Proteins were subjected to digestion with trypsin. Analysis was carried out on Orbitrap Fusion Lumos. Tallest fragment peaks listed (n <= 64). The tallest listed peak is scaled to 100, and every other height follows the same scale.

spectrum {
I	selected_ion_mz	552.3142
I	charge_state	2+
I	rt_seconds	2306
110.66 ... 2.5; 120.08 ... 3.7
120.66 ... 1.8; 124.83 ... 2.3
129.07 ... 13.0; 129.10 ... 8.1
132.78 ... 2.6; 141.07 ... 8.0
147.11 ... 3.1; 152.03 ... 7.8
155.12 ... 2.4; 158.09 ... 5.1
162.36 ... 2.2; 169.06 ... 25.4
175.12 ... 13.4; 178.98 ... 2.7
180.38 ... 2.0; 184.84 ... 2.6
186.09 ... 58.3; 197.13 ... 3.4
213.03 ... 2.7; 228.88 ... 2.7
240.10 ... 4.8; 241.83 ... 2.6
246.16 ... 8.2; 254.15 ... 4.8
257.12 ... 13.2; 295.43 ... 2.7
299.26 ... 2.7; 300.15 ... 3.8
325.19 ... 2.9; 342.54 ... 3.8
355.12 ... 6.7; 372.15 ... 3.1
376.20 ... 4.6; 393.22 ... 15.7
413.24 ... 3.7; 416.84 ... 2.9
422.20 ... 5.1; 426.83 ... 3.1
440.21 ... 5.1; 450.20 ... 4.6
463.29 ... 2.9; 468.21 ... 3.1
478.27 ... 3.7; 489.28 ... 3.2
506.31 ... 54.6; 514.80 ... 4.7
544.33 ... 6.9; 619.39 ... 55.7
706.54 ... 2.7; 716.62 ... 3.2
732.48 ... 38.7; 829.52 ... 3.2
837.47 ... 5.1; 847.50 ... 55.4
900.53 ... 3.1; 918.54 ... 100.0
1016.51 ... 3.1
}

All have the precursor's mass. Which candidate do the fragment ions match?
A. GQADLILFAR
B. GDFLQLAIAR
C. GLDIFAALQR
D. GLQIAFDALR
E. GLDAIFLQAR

Which one? A, GQADLILFAR.

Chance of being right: 99%
Peak annotations: 918.54 = y8, 186.09 = b2, 619.39 = y5, 847.50 = y7, 506.31 = y4, 732.48 = y6, 169.06 = b2-17, 393.22 = y3, 175.12 = y1, 257.12 = b3, 246.16 = y2, 355.12 = b4-17, 158.09 = a2, 240.10 = b3-17, 514.80 = y9-18(2+), 376.20 = y3-17, 300.15 = internal ADL, 413.24 = internal ADLI, 120.08 = imm. F, 489.28 = y4-17, 372.15 = b4, 468.21 = b5-17, 900.53 = y8-18